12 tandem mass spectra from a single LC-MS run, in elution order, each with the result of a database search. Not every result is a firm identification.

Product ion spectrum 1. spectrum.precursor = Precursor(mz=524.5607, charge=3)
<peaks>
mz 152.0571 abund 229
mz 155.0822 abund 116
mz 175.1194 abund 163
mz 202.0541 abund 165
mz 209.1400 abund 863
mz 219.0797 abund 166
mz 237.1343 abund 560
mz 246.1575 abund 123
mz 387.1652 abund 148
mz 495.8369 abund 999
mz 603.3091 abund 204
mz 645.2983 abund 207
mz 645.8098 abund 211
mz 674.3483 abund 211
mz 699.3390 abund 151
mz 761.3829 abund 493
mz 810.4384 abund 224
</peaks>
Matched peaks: 175.1194 is y1 +R; 246.1575 is y2 +A; 603.3091 is y5 +EEV; 674.3483 is y6 +A; 761.3829 is y7 +S; 219.0797 is b2 +AM[+15.9949]; 155.0822 is b2-CH4SO
Best candidate: AM[+15.9949]M[+15.9949]DSDKSAEEVAR
Match probability: 90%
Close rivals: none close

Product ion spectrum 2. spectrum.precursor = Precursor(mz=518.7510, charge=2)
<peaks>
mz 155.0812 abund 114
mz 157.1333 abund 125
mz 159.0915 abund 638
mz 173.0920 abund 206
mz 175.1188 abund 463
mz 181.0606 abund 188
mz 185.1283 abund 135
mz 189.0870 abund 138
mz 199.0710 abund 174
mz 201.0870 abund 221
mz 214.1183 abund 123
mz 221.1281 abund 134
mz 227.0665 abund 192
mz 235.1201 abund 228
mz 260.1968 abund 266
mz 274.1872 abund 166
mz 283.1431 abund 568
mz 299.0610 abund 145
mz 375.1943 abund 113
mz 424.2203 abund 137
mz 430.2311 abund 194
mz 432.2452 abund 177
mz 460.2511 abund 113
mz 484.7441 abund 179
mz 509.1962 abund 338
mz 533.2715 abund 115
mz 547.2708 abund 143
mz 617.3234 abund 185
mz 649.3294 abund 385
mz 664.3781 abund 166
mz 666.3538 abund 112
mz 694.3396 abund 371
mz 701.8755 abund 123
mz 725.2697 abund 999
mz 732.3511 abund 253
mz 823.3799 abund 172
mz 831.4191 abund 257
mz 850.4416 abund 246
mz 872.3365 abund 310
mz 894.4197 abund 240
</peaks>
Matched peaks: 260.1968 is y2 +LK; 432.2452 is y4 +GD; 547.2708 is y5 +D; 694.3396 is y6 +F; 823.3799 is y7 +E; 894.4197 is y8 +A; 214.1183 is b3 +AAA
Best candidate: AAAEFDGDLK
Match probability: 99%
Close rivals: none close

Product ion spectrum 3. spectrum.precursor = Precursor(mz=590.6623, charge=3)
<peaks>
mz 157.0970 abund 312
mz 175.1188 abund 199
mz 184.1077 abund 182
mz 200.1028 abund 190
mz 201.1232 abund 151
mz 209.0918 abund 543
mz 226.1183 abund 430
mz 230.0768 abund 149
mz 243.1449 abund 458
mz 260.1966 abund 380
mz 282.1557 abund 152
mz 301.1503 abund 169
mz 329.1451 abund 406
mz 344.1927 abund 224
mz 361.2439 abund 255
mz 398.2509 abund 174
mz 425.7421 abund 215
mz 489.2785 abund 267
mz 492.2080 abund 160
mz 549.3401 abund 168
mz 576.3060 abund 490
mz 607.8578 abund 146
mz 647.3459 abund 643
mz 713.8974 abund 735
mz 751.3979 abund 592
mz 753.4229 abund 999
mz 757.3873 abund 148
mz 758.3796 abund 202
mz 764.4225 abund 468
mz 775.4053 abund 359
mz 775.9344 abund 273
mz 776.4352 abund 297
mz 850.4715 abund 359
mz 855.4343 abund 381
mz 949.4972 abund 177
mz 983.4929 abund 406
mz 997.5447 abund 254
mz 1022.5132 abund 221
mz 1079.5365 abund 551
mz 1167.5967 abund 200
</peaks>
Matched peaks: 260.1966 is y2 +LK; 361.2439 is y3 +T; 607.8578 is y10++; 713.8974 is y12++ +PD; 764.4225 is y13++ +T; 243.1449 is b2 +NK; 344.1927 is b3 +T; 226.1183 is b2-NH3; 398.2509 is int(QLR)
Best candidate: NKTPDQLREDLVTLK
Match probability: 90%
Close rivals: none close
Likely co-fragmented peptide: ILRPASDPFQASGGLSR [z=3] - 175.1188 is y1; 489.2785 is y5; 576.3060 is y6; 647.3459 is y7; 753.4229 is b7; 775.4053 is y8; 850.4715 is b8; 997.5447 is b9

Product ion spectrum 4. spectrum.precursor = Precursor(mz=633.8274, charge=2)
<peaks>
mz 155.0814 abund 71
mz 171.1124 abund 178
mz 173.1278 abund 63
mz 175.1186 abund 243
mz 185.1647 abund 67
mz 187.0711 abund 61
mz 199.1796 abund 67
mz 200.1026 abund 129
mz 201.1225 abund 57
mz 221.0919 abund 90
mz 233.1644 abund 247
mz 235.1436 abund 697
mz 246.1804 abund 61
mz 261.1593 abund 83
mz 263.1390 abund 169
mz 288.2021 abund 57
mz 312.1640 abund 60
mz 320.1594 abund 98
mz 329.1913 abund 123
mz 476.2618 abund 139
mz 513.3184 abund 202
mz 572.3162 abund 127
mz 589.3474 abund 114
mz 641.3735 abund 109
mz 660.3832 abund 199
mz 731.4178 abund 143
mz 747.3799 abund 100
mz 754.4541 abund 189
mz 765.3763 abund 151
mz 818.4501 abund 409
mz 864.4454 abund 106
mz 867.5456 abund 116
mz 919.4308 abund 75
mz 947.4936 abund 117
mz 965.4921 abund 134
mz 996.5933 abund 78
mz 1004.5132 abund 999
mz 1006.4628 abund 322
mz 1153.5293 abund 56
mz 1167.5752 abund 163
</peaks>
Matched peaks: 175.1186 is y1 +R; 329.1913 is y3 +GP; 476.2618 is y4 +F; 589.3474 is y5 +L; 660.3832 is y6 +A; 731.4178 is y7 +A; 818.4501 is y8 +S; 947.4936 is y9 +E; 1004.5132 is y10 +G; 1167.5752 is y11 +Y; 263.1390 is b2 +VY; 320.1594 is b3 +G; 312.1640 is y3-NH3; 572.3162 is y5-NH3; 235.1436 is a2; 155.0814 is int(GP); 187.0711 is int(GE); 221.0919 is int(YG)
Best candidate: VYGESAALFGPR
Match probability: 99%
Close rivals: none close
Likely co-fragmented peptide: LFSGDMAQEIR [z=2] - 261.1593 is b2; 288.2021 is y2; 747.3799 is y6; 919.4308 is y8; 1006.4628 is y9; 1153.5293 is y10

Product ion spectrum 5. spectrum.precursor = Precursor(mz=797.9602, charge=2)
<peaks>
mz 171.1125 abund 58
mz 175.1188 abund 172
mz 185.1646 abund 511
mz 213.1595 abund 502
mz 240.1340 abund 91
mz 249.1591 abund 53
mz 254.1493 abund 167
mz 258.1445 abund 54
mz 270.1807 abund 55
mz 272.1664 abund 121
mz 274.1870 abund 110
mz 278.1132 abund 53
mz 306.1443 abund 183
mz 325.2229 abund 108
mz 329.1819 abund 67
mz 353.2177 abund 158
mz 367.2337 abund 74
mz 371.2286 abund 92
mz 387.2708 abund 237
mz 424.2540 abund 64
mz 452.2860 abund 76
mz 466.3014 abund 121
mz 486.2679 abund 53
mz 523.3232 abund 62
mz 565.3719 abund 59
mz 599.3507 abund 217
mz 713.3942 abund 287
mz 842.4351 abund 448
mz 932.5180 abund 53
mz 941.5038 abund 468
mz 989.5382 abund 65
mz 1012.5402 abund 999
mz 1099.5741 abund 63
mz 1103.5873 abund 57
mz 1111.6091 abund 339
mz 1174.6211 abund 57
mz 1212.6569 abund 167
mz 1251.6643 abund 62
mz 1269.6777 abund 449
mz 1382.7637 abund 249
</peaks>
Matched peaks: 175.1188 is y1 +R; 274.1870 is y2 +V; 387.2708 is y3 +L; 599.3507 is y5 +PD; 713.3942 is y6 +N; 842.4351 is y7 +E; 941.5038 is y8 +V; 1012.5402 is y9 +A; 1111.6091 is y10 +V; 1212.6569 is y11 +T; 1269.6777 is y12 +G; 1382.7637 is y13 +L; 213.1595 is b2 +VI; 1251.6643 is y12-H2O; 466.3014 is b5-H2O; 565.3719 is b6-H2O; 185.1646 is a2; 171.1125 is int(LG); 240.1340 is int(GTV-H2O); 258.1445 is int(GTV); 270.1807 is int(VAV); 329.1819 is int(GTVA); 371.2286 is int(LGTV)
Best candidate: VILGTVAVENPDLVR
Match probability: 99%
Close rivals: none close
Likely co-fragmented peptide: AAYLANGPTAAFANIK [z=2] - 306.1443 is b3; 932.5180 is y9; 989.5382 is y10; 1103.5873 is y11; 1174.6211 is y12

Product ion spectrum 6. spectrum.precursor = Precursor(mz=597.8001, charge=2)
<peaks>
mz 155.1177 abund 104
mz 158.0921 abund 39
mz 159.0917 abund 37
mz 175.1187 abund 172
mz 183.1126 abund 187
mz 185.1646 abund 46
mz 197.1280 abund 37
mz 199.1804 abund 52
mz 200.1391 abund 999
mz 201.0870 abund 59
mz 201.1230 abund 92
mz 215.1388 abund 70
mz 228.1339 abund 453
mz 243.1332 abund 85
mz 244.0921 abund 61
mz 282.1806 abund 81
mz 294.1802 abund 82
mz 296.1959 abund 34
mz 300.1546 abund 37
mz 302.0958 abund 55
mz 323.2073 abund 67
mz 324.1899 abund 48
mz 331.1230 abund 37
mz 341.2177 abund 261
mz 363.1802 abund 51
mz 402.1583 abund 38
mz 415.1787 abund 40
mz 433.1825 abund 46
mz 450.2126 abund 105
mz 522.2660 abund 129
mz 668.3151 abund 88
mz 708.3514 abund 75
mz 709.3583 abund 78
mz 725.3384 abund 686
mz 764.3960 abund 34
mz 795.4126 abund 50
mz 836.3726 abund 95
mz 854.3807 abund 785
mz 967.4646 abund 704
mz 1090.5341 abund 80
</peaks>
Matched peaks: 175.1187 is y1 +R; 363.1802 is y3 +GM; 450.2126 is y4 +S; 668.3151 is y6 +AF; 725.3384 is y7 +G; 854.3807 is y8 +E; 967.4646 is y9 +L; 228.1339 is b2 +NL; 341.2177 is b3 +L; 158.0921 is y1-NH3; 433.1825 is y4-NH3; 836.3726 is y8-H2O; 323.2073 is b3-H2O; 324.1899 is b3-NH3; 200.1391 is a2; 215.1388 is int(LE-CO); 243.1332 is int(LE); 300.1546 is int(LEG)
Best candidate: NLLEGAFSGMR
Match probability: 99%
Close rivals: none close

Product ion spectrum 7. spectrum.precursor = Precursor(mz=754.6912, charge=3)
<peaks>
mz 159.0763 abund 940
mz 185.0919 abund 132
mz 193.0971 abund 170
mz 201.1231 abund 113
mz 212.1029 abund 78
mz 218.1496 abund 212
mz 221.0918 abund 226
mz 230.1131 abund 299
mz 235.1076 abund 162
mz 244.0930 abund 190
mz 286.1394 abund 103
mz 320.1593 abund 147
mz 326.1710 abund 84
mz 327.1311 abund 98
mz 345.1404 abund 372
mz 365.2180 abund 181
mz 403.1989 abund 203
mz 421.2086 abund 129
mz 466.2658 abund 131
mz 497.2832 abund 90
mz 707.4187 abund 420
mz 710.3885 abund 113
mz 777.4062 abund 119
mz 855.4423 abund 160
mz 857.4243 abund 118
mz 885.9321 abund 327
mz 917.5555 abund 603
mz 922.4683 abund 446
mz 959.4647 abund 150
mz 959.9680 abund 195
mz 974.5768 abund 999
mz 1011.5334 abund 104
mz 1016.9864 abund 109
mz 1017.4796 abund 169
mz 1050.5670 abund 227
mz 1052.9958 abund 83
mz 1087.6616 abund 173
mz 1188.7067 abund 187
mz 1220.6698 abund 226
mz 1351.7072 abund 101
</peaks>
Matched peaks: 218.1496 is y2 +AK; 365.2180 is y3 +F; 466.2658 is y4 +T; 710.3885 is y6 +LM; 922.4683 is y8 +PD; 1050.5670 is y9 +K; 1220.6698 is y11 +GI; 1351.7072 is y12 +M; 777.4062 is y14++ +TT; 857.4243 is y15++ +C[+57.0215]; 885.9321 is y16++ +G; 959.4647 is y17++ +F; 1016.9864 is y18++ +D; 159.0763 is b2 +TG; 230.1131 is b3 +A; 345.1404 is b4 +D; 201.1231 is y2-NH3; 212.1029 is b3-H2O; 327.1311 is b4-H2O; 244.0930 is int(GAD); 320.1593 is int(TFA); 326.1710 is int(PDL); 403.1989 is int(TMGI); 959.9680 is y17++ isotope; 1017.4796 is y18++ isotope
Best candidate: TGADFGC[+57.0215]TTMGIKPDLMTFAK
Match probability: 99%
Close rivals: none close

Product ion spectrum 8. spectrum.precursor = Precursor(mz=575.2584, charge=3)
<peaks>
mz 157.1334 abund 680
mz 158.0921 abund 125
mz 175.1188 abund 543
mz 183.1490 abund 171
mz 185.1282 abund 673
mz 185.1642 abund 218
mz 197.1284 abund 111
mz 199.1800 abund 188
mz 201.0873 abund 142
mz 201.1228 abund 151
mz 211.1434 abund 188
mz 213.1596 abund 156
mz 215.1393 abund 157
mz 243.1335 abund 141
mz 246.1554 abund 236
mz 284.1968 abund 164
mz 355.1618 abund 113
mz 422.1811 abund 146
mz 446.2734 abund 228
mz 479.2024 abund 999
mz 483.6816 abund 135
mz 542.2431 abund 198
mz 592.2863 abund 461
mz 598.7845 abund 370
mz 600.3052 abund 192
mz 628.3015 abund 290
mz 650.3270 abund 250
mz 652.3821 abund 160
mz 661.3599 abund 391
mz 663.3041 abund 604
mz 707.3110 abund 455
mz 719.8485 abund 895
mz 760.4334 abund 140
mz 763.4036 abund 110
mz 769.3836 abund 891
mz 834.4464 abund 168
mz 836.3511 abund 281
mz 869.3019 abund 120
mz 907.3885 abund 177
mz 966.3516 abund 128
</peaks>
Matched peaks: 175.1188 is y1 +R; 422.1811 is y3 +C[+57.0215]S; 479.2024 is y4 +G; 592.2863 is y5 +L; 707.3110 is y6 +D; 836.3511 is y7 +E; 907.3885 is y8 +A; 158.0921 is y1-NH3
Best candidate: MDGSLIEAAEDLGC[+57.0215]SR
Match probability: 90%
Close rivals: none close

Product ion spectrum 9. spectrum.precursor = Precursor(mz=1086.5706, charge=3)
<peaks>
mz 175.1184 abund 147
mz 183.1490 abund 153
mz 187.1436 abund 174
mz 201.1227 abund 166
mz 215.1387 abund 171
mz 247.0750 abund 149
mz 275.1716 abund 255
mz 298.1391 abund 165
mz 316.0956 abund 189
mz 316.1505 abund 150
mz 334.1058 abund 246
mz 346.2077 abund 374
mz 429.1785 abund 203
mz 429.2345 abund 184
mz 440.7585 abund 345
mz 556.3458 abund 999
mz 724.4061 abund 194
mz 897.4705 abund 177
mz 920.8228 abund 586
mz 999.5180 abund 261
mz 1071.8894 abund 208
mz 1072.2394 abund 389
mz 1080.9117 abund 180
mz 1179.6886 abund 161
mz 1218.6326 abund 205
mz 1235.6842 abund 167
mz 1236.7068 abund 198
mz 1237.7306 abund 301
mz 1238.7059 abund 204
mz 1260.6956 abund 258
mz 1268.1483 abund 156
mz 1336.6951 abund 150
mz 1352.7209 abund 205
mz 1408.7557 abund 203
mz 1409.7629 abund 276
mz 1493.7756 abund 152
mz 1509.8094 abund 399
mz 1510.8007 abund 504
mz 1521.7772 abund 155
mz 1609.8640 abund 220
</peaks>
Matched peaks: 175.1184 is y1 +R; 724.4061 is y6; 440.7585 is y7++ +R; 999.5180 is y18++; 1218.6326 is y22++; 215.1387 is b2 +TL; 1260.6956 is b12; 1493.7756 is b28++; 1352.7209 is y12-NH3; 1336.6951 is y24-NH3++; 187.1436 is a2; 1080.9117 is prec-NH3+++
Best candidate: TLAPDAPRPILDEMPVTAFAAAERPQQVPR
Match probability: 60%
Close rivals: none close

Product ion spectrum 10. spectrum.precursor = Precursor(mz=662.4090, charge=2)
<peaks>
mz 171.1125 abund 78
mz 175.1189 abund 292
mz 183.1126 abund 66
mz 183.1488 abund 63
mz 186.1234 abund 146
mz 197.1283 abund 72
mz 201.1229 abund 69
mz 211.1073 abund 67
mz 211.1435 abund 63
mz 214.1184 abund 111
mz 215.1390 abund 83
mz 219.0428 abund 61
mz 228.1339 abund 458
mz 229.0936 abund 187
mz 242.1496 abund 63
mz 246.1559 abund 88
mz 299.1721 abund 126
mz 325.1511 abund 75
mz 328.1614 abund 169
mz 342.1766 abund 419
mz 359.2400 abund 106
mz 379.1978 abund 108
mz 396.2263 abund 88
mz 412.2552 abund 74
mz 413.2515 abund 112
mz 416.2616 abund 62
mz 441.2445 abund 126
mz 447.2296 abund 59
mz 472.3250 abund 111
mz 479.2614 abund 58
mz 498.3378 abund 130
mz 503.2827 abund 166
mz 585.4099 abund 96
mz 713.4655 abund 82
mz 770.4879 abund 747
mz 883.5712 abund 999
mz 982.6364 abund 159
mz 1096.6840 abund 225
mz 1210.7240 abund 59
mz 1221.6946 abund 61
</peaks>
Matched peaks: 175.1189 is y1 +R; 246.1559 is y2 +A; 359.2400 is y3 +L; 472.3250 is y4 +I; 585.4099 is y5 +I; 713.4655 is y6 +Q; 770.4879 is y7 +G; 883.5712 is y8 +L; 982.6364 is y9 +V; 1096.6840 is y10 +N; 1210.7240 is y11 +N; 228.1339 is b2 +IN; 342.1766 is b3 +N; 441.2445 is b4 +V; 211.1073 is b2-NH3; 325.1511 is b3-NH3; 413.2515 is a4; 171.1125 is int(LG); 186.1234 is int(NV-CO); 214.1184 is int(NV); 229.0936 is int(NN); 242.1496 is int(QI); 299.1721 is int(LGQ); 328.1614 is int(NNV); 412.2552 is int(LGQI)
Best candidate: INNVLGQIILAR
Match probability: 99%
Close rivals: none close

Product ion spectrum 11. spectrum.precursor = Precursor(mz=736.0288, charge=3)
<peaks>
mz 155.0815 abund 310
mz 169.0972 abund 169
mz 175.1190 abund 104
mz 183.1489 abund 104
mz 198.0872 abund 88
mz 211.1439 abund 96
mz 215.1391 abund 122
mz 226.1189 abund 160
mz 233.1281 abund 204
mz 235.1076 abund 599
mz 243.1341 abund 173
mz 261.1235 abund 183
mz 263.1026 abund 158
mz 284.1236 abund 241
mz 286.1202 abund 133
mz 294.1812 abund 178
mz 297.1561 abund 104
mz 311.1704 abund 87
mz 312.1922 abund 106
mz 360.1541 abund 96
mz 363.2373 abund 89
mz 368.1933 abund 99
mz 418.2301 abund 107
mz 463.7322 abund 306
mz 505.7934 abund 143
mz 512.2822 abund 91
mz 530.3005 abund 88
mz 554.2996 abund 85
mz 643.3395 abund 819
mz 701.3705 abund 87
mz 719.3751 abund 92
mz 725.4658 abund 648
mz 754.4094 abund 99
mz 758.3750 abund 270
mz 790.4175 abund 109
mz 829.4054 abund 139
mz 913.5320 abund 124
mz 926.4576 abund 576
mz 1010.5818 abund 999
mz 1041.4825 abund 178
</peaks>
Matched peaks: 418.2301 is y4; 643.3395 is y6 +PQ; 758.3750 is y7 +D; 829.4054 is y8 +A; 926.4576 is y9 +P; 463.7322 is y9++; 1041.4825 is y10 +D; 263.1026 is b2 +DF; 360.1541 is b3 +P; 235.1076 is a2; 284.1236 is int(DPA); 294.1812 is int(PLT-H2O); 297.1561 is int(PQA); 312.1922 is int(PLT); 368.1933 is int(PQAA); 530.3005 is int(PLTFA); 719.3751 is int(PYPLTF)
Best candidate: DFPYPLTFALDPADPQAAEK
Match probability: 90%
Close rivals: none close
Likely co-fragmented peptide: LELANGGVIGGTIPGMPAVLLGR [z=3] - 175.1190 is y1; 243.1341 is b2; 725.4658 is y7; 754.4094 is b8; 913.5320 is y9; 1010.5818 is y10

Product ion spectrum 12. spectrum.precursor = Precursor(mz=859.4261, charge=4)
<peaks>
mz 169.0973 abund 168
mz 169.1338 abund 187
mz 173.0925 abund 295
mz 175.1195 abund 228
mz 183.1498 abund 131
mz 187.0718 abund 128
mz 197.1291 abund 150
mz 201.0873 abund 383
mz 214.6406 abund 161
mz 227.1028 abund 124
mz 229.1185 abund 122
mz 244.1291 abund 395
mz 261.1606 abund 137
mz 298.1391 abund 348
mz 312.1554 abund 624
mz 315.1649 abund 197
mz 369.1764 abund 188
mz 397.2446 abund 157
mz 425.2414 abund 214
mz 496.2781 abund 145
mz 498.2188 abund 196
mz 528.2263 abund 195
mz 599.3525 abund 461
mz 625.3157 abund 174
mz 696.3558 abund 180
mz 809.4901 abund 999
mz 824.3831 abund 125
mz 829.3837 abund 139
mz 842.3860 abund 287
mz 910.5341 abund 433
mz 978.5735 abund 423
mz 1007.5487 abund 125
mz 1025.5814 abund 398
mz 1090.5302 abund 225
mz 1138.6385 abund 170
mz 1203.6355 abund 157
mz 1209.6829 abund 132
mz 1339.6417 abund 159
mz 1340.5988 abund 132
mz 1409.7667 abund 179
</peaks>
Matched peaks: 175.1195 is y1 +R; 599.3525 is y5; 809.4901 is y7 +PL; 910.5341 is y8 +T; 1138.6385 is y10 +LD; 1209.6829 is y11 +A; 1409.7667 is y13 +AE; 173.0925 is b2 +TA; 244.1291 is b3 +A; 315.1649 is b4 +A; 842.3860 is b9; 1007.5487 is y9-H2O; 824.3831 is b9-H2O; 169.0973 is int(AP); 169.1338 is int(PV-CO); 197.1291 is int(PV); 201.0873 is int(EA); 227.1028 is int(EP); 229.1185 is int(DI); 298.1391 is int(AEP); 312.1554 is int(PVD); 369.1764 is int(AEPA); 425.2414 is int(PVDI); 496.2781 is int(PVDIA); 498.2188 is int(PAEAE); 625.3157 is int(PVDIAE)
Best candidate: TAAAPTEAEPAEAEMMPVDIAEALDTPLPEVVR
Match probability: 90%
Close rivals: none close

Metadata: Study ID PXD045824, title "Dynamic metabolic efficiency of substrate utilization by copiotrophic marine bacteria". Species listed for the study: Alteromonas macleodii and Ruegeria pomeroyi DSS-3. Experimental condition: strain: DSS-3; material: cells; medium: acetate. Digestion enzyme: trypsin. Source instrument: Orbitrap Fusion.